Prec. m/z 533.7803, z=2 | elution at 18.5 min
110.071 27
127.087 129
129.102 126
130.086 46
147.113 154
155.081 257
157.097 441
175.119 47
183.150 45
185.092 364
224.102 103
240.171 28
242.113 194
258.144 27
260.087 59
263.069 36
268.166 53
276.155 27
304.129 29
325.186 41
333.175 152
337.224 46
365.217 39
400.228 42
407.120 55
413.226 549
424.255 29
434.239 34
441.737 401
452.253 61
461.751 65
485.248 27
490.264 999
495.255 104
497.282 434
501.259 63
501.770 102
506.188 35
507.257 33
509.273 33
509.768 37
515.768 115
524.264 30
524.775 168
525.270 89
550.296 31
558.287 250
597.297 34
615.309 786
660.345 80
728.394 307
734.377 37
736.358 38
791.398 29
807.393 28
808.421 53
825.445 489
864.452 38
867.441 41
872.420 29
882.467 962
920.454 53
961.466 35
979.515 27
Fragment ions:
| m/z | ion |
|---|---|
| 147.11 | y1 |
| 276.16 | y2 |
| 333.18 | y3 |
| 558.29 | y5 |
| 615.31 | y6 |
| 728.39 | y7 |
| 825.45 | y8 |
| 413.23 | y8^2 |
| 882.47 | y9 |
| 441.74 | y9^2 |
| 979.52 | y10 |
| 490.26 | y10^2 |
| 185.09 | b2 |
| 242.11 | b3 |
| 452.25 | b5 |
| 509.27 | b6 |
| 734.38 | b8 |
| 791.40 | b9 |
| 920.45 | b10 |
| 129.10 | y1-H2O |
| 130.09 | y1-NH3 |
| 258.14 | y2-H2O |
| 597.30 | y6-H2O |
| 808.42 | y8-NH3 |
| 864.45 | y9-H2O |
| 224.10 | b3-H2O |
| 434.24 | b5-H2O |
| 157.10 | a2 |
| 424.26 | a5 |
| 524.78 | prec-H2O^2 |
| 525.27 | prec-NH3^2 |
| 127.09 | internal PG-CO |
| 155.08 | internal PG |
| 268.17 | internal GPL |
| 325.19 | internal GPLG |
| 365.22 | internal PGPL |
| 550.30 | internal PLGPQG |
ID: SPGPLGPQGEK
Confidence in the match: 0.99
Calculated mass: 1065.5455 Da | Backbone bonds with an ion: 9 of 10 | Termini: one end was not made by the enzyme

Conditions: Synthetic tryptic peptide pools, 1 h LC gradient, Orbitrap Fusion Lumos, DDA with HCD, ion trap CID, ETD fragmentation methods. The sample: run type: standard; material: synthetic tryptic peptide pool. For these spectra the fragmentation method was HCD. Source: synthetic peptides.